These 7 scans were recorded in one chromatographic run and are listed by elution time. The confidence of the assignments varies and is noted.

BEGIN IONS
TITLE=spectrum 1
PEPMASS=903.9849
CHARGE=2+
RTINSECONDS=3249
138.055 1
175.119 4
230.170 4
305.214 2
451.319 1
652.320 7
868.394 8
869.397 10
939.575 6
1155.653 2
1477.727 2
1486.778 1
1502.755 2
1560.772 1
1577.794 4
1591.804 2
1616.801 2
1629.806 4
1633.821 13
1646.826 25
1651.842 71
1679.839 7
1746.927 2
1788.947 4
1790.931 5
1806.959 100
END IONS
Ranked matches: {"[TMTpro]-SK[TMTpro]DSEGSWFR": "70%"}
Identified fragments:
precursor 1806.959
y7 868.394
y5 652.320
b3 939.575
y1 175.119
b5 1155.653
tag ion 305.214

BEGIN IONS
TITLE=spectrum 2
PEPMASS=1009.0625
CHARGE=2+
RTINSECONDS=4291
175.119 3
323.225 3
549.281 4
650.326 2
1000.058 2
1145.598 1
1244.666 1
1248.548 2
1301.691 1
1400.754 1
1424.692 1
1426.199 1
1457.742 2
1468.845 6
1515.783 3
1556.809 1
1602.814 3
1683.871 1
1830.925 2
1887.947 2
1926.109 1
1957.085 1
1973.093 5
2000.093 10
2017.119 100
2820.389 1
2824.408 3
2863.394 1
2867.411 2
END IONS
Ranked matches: {"[TMTpro]-RVPTPNVSVVDLTC[Carbamidomethyl]R": "90%"}
Identified fragments:
precursor 2017.119
b11 1468.845
y4 549.281
y1 175.119
y13 1457.742
precursor-H2O++ 1000.058
y14 1556.809

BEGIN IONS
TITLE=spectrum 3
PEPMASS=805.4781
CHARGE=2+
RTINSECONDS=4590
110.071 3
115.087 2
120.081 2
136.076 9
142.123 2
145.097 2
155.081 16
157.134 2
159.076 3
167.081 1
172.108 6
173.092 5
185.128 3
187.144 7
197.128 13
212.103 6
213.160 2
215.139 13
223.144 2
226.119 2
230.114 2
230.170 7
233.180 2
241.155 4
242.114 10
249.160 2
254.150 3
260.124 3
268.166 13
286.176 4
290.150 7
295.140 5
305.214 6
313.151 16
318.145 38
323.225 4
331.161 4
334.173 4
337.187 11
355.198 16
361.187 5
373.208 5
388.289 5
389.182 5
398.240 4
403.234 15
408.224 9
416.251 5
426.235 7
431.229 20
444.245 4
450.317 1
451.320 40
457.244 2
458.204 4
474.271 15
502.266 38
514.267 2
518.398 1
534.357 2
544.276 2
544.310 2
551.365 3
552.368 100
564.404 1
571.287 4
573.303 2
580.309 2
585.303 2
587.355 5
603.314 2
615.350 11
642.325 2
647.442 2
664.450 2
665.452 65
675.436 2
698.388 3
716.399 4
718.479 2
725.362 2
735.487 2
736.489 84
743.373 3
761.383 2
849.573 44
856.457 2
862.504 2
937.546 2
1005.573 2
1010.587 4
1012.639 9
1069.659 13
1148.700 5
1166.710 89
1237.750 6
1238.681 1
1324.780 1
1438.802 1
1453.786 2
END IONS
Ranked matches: {"LTASAPGYLAITK[TMTpro]": "99%"}
Identified fragments:
y2 552.368
y8 1166.710
y4 736.489
y3 665.452
y5 849.573
y1 451.320
PGY internal 318.145
PGYLA internal 502.266
PGYL internal 431.229
b4-H2O 355.198
SAPG internal 313.151
PG internal 155.081
b3-H2O 268.166
b2 215.139
y7 1069.659
b2-H2O 197.128
PGYLAI internal 615.350
TAS-H2O internal 242.114
y6 1012.639
immonium Y 136.076
a2 187.144
b5-H2O 426.235
tag ion 305.214
y9 1237.750
ASA-H2O internal 212.103
b4 373.208
y8-H2O 1148.700
a5 416.251
APGY internal 389.182
TA internal 173.092
TASA internal 331.161
b5 444.245
b3 286.176
AS internal 159.076
TAS internal 260.124
b8-H2O 743.373
LA internal 185.128
b7-H2O 580.309
y4-H2O 718.479
LA-CO internal 157.134
y2-H2O 534.357
TA-CO internal 145.097
APG internal 226.119
y3-H2O 647.442
ASA internal 230.114
b9-H2O 856.457
b8 761.383
y10 1324.780

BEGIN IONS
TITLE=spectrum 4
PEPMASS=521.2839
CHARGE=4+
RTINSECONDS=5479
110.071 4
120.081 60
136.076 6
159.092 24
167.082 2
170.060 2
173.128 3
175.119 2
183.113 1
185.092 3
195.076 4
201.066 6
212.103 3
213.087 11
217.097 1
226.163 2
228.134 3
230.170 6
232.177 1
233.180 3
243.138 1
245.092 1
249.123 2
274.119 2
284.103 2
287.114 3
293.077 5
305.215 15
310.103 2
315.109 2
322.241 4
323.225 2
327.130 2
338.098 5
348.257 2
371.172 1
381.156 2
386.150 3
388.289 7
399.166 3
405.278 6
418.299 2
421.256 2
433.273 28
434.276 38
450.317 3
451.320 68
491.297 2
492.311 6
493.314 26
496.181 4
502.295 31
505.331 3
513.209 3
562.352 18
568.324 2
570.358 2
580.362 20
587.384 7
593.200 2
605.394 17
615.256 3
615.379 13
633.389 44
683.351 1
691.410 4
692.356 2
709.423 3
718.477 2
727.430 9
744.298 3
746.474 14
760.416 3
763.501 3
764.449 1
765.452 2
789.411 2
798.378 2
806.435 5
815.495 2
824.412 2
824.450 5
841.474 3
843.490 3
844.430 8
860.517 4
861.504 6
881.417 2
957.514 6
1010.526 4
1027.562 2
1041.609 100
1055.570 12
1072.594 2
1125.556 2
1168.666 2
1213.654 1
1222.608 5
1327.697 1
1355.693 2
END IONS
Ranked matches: {"[TMTpro]-QSIINPDWN[Ammonia-loss]FEK[TMTpro]": "65%"}
Identified fragments:
y1 451.320
immonium F 120.081
b3 633.389
b2-H2O 502.295
b1 433.273
immonium W 159.092
y2 580.362
y2-H2O 562.352
a3 605.394
tag ion 305.215
b4 746.474
b3-H2O 615.379
b7-NH3 1055.570
PD internal 213.087
y3 727.430
a2 492.311
a1 405.278
y4 824.450
y7 1222.608
y4-H2O 806.435
b5 860.517
y5 1010.526
PDWN[Ammonia-loss] internal 496.181
PDW internal 399.166
NP internal 212.103
IN internal 228.134
PD-CO internal 185.092
b5-NH3 843.490
NPDW internal 513.209
y3-H2O 709.423
WN[Ammonia-loss] internal 284.103
b9 1355.693
y6 1125.556
NPD internal 327.130
b7 1072.594
y1++ 226.163
a4 718.477
N[Ammonia-loss]F internal 245.092
N[Ammonia-loss]F-CO internal 217.097
a9 1327.697

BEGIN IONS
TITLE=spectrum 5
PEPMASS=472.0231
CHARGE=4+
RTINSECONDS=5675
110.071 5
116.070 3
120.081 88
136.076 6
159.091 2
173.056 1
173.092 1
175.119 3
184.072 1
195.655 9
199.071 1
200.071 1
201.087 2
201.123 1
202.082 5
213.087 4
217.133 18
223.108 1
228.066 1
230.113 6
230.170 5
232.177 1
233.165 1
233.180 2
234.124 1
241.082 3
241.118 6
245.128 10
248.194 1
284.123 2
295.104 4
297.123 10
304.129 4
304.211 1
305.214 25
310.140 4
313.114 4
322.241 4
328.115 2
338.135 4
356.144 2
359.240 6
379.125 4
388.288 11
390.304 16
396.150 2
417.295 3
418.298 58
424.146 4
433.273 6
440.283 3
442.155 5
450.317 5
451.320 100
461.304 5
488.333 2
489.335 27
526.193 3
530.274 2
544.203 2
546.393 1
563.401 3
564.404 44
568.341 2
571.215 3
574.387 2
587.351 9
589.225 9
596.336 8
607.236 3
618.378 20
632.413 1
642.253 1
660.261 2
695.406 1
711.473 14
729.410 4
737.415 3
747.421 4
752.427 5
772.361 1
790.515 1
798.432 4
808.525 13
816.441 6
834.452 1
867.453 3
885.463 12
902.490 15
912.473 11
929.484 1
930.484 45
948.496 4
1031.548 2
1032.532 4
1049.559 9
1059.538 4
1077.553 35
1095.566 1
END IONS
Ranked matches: unidentified

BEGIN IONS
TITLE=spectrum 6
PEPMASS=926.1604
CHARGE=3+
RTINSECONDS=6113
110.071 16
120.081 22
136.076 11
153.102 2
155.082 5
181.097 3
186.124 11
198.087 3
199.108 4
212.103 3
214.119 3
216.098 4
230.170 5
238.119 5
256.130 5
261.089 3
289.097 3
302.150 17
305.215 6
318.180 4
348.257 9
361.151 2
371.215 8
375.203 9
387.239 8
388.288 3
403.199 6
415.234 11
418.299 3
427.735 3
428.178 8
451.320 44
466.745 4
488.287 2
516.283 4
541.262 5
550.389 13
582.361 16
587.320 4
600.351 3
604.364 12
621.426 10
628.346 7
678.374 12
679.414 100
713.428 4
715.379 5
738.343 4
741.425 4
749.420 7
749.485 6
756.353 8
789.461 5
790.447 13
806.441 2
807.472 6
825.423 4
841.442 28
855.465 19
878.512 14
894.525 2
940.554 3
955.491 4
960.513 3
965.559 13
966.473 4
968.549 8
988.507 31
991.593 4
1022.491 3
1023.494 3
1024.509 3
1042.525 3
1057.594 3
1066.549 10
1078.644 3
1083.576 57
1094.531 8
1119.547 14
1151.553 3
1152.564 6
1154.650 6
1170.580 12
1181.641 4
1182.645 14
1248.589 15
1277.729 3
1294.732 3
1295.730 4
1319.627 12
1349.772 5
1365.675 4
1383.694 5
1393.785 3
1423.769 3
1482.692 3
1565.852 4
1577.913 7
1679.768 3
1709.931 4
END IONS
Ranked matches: {"NVPGFLPTNDLSQPTGFLAQPMK[TMTpro]": "90%"}
Identified fragments:
y3 679.414
y1 451.320
immonium F 120.081
PGF internal 302.150
y2 582.361
y5 878.512
y4-NH3 790.447
PGFL internal 415.234
a2 186.124
y17-NH3++ 1066.549
PTND internal 428.178
b6 628.346
PTGF internal 403.199
y4 807.472
tag ion 305.215
y4-H2O 789.461
PTG-H2O internal 238.119
b13 1383.694
PTNDL internal 541.262
PTG internal 256.130
y6 991.593
PTGFLA internal 587.320
PTGFL internal 516.283
b13-H2O 1365.675
GFL internal 318.180
a6 600.351
y10 1393.785
b2 214.119

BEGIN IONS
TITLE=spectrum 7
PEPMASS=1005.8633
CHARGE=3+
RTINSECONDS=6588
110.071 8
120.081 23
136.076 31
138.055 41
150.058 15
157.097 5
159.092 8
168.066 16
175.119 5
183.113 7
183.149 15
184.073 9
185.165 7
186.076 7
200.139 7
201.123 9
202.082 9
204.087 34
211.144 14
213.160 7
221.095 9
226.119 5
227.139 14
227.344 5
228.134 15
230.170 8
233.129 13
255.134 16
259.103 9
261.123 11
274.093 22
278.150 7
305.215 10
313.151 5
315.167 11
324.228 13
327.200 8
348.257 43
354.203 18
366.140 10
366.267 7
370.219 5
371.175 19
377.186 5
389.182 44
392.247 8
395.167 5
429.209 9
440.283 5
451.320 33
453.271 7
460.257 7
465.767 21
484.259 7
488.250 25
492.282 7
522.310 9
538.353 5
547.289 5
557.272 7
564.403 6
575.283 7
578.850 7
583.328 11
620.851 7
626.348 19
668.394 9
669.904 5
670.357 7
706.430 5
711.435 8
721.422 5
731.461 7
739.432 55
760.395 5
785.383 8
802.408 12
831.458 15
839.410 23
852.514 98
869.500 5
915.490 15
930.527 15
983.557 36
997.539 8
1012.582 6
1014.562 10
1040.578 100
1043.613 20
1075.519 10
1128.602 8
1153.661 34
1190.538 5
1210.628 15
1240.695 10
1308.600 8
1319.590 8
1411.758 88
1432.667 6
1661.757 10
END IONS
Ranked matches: {"[TMTpro]-YASILMGISNGVGTLSGMVC[Carbamidomethyl]PIIVGAM": "75%", "[TMTpro]-YASILMGISNGVGTLSGMVC[Carbamidomethyl]PLIVGAM": "15%"}
The I/L forms fit the peaks equally well.
Identified fragments for the leading candidate:
b7 1040.578
b5 852.514
b11 1411.758
b4 739.432
MGIS internal 389.182
b6 983.557
b8 1153.661
immonium Y 136.076
C[Carbamidomethyl]PI internal 371.175
b3 626.348
VGA internal 228.134
y1 150.058
PII internal 324.228
ISN internal 315.167
b9 1240.695
tag ion 305.215
SNG internal 259.103
y2 221.095
a4 711.435
C[Carbamidomethyl]PII internal 484.259
a7 1012.582
b4-H2O 721.422
y4 377.186
a1 440.283

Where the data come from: Origin (species): Rattus norvegicus. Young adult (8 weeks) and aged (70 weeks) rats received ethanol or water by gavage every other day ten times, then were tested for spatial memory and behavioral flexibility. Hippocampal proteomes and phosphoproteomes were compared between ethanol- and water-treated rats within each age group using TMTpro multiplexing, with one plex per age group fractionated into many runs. Recorded for this sample: material: hippocampus; time: young adult (8 weeks old at start); tmt mix: ethanol gavage and water gavage rats; fraction: 7. The digestion used trypsin. Tandem mass spectra were obtained on Q Exactive HF.